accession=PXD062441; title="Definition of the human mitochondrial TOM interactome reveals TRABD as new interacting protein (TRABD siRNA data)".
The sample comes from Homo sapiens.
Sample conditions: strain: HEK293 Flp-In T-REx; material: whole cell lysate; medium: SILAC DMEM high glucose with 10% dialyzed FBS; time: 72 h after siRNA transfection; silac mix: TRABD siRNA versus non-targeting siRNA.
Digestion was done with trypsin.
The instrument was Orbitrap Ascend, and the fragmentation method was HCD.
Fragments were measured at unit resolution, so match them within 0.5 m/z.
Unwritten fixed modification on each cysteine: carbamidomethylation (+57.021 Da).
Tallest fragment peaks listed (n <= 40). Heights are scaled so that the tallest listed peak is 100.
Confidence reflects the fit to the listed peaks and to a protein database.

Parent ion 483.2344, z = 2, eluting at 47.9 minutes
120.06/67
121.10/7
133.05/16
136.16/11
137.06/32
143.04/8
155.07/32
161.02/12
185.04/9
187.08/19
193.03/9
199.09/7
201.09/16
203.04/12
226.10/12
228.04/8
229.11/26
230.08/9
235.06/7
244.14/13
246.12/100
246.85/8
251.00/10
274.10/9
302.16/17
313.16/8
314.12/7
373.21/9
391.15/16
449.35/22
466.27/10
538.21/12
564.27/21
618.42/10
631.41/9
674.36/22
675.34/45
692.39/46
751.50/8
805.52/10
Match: CIQDFFK(+8)
Confidence: 99%
Theoretical neutral mass: 964.4568 Da
Mass error: -2.6 ppm
Backbone bonds with an ion: 6 of 6
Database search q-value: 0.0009
From protein: Translation initiation factor eIF2 assembly protein (CDC123, O75794)
Taxon: Homo sapiens
Residues whose order the peaks leave open: none
Matched peaks: 120.06 = F immonium; 133.05 = a1; 137.06 = y1-H2O; 155.07 = y1; 246.12 = a2; 274.10 = b2; 302.16 = y2; 449.35 = y3; 564.27 = y4; 674.36 = y5-H2O; 675.34 = y5-NH3; 692.39 = y5; 805.52 = y6